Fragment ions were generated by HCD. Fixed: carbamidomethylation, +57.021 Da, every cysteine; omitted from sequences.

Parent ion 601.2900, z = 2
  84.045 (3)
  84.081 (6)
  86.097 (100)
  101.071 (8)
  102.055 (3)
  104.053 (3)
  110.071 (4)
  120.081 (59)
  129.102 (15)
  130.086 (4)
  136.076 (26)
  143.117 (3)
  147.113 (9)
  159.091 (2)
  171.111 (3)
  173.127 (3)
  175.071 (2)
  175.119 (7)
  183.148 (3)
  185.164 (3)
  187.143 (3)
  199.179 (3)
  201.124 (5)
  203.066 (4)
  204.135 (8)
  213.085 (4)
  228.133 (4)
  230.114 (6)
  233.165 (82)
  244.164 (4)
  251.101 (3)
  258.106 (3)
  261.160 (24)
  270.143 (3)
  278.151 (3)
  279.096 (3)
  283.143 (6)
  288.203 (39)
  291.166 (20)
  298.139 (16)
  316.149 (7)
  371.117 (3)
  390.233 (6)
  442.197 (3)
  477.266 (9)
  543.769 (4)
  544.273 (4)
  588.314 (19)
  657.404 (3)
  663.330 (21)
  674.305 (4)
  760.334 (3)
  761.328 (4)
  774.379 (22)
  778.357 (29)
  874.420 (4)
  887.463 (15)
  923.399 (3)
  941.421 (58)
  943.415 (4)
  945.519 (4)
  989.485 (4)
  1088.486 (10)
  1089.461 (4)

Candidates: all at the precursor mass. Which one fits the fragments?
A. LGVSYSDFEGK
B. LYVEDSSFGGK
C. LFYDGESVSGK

C, i.e. LFYDGESVSGK. Matching the b and y ions to the spectrum gives 5 for A, 5 for B and 10 for C.

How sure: 99%
Explained peaks:
mz,ion
84.045,immonium E-H2O
84.081,immonium K-NH3
86.097,immonium L/I
102.055,immonium E
120.081,immonium F
129.102,y1-H2O
130.086,y1-NH3
136.076,immonium Y
147.113,y1
204.135,y2
233.165,a2
251.101,int. YD-CO
261.160,b2
279.096,int. YD
291.166,y3
298.139,int. ESV-H2O
316.149,int. ESV
390.233,y4
477.266,y5
663.330,y7
761.328,y8-NH3
778.357,y8
941.421,y9
1088.486,y10